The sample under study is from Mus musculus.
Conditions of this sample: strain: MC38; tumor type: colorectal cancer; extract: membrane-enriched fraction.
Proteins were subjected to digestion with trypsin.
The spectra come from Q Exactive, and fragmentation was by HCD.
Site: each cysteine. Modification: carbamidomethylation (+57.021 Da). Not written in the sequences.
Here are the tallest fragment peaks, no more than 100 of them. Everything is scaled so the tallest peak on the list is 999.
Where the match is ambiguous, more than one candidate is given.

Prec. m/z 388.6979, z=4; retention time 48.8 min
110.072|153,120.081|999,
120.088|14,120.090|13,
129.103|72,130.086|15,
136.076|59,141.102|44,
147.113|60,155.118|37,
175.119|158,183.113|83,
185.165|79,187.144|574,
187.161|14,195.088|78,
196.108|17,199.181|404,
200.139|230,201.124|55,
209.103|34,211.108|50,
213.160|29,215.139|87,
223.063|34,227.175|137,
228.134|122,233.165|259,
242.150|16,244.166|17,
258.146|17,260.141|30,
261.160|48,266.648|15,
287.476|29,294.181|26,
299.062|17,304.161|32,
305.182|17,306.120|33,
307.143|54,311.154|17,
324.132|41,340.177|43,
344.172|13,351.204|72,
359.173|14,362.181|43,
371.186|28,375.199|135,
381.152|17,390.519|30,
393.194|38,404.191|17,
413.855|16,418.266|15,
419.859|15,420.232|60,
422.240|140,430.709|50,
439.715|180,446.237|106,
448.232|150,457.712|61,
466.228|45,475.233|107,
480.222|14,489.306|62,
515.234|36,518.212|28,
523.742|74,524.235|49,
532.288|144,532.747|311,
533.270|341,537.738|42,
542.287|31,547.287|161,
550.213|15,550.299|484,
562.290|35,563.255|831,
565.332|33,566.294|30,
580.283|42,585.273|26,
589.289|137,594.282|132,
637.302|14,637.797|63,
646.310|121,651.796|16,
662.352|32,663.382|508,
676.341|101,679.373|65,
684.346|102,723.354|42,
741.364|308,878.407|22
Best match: FLNIDAHGHTAAER (prob. 0.99)
Modifications: none; Intensity explained: 38%; Bond coverage: 12 of 13; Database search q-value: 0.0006; Observed mass: 1550.762 Da
Peak annotations: 110.072 immonium H, 120.081 immonium F, 175.119 y1+, 233.165 a2+, 261.160 b2+, 304.161 y2+, 324.132 internal DAH, 362.181 y7-H2O++, 371.186 y7++, 375.199 b3+, 381.152 internal DAHG, 393.194 b11+++, 430.709 y8-H2O++, 439.715 y8++, 446.237 y4+, 466.228 y9-H2O++, 475.233 y9++, 523.742 y10-H2O++, 524.235 y10-NH3++, 532.747 y10++, 547.287 y5+, 580.283 b11-H2O++, 589.289 b11++, 637.302 y12-H2O++, 637.797 y12-NH3++, 646.310 y12++, 684.346 y6+, 723.354 y7-H2O+, 741.364 y7+